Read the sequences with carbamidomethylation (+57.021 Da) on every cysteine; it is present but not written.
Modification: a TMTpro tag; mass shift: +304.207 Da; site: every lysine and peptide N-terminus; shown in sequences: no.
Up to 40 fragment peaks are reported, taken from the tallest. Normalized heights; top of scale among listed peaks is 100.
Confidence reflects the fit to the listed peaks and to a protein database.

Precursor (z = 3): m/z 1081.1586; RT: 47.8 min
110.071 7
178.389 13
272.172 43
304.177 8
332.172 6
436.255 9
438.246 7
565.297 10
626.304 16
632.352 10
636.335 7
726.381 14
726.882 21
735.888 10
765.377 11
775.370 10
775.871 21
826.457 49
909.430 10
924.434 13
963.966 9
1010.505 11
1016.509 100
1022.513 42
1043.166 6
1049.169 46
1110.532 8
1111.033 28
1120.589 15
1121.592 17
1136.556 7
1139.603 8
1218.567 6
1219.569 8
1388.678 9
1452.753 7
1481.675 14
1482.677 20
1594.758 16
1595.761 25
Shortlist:
- MEAEGSLNSEELPPHPQS[+79.9663]PPPPPS[+79.9663]PR (prob. 0.99)
Modifications: phosphorylation on S18 and phosphorylation on S24 | Formula: C128[13C]7H212N34[15N]2O50P2S | Mass error: +0.5 ppm | Share of listed intensity explained: 49% | Protein: F-box only protein 50 (Nccrp1, G3X9C2) | Position in protein: 14-39 | Order not shown by the fragments: G5-S6, S9-E11, P13-S18, P19-S24, P25-R26
Ion assignments: 272.17 y2 | 924.43 y8 | 436.26 b1 | 565.30 b2 | 636.34 b3 | 765.38 b4 | 909.43 b6 | 1022.51 b7 | 1136.56 b8 | 1481.68 b11 | 1594.76 b12 | 438.25 y4-H3PO4 | 632.35 y6-H3PO4 | 826.46 y8-H3PO4 | 1218.57 y11-H3PO4 | 775.37 y14-H3PO4^2 | 1110.53 b18-H3PO4^2 | 332.17 int(PPH) | 110.07 H immonium | 1219.57 y11-H3PO4 iso1 | 1482.68 b11 iso1 | 1595.76 b12 iso1

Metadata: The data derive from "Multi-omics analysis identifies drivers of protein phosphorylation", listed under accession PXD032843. The sample was sourced from Mus musculus. Conditions of this sample: strain: Collaborative Cross strains (mixed in multiplex); material: kidney; treatment: fasted 6 hours; extract: Fe-NTA phosphopeptide enrichment; multiplexed samples: male and female mice of 58 Collaborative Cross strains plus pooled reference. Digest: trypsin. Peptides were fragmented with HCD.